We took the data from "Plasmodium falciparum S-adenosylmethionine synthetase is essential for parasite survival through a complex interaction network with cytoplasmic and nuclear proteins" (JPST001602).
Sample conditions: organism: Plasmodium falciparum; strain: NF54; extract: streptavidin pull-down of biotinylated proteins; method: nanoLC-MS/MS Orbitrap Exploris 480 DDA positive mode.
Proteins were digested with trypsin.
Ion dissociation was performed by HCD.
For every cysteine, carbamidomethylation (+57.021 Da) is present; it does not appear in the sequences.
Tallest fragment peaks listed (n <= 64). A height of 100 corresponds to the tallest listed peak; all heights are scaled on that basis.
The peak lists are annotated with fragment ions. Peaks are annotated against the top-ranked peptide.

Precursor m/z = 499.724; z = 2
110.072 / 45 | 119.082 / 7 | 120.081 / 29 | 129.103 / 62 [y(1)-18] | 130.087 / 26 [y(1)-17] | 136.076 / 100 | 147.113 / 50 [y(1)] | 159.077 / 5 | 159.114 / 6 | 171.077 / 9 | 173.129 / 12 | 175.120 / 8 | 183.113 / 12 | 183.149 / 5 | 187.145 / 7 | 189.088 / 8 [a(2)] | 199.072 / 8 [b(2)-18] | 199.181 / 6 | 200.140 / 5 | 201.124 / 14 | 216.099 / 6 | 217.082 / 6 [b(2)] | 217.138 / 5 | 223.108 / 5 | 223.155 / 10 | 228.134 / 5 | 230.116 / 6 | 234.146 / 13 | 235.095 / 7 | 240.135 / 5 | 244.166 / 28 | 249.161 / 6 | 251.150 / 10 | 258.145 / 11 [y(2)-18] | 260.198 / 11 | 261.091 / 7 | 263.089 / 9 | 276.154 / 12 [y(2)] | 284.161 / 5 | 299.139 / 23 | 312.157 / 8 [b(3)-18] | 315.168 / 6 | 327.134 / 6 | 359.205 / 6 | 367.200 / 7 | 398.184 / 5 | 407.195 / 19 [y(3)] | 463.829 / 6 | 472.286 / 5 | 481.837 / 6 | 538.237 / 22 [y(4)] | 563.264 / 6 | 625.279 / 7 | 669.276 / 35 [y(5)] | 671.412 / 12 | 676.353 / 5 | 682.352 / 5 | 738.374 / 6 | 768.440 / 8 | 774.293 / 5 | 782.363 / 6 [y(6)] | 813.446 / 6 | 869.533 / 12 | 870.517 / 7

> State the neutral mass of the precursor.
Take the m/z, subtract 1.00728, multiply what remains by 2, and you get 997.433 Da.

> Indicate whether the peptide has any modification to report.
No, none.

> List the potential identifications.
{"ESIMMMEK": "99%"}

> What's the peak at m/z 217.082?
At m/z 217.082: b(2), corresponding to the first 2 residues (ES), charge 1+.

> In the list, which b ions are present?
b2.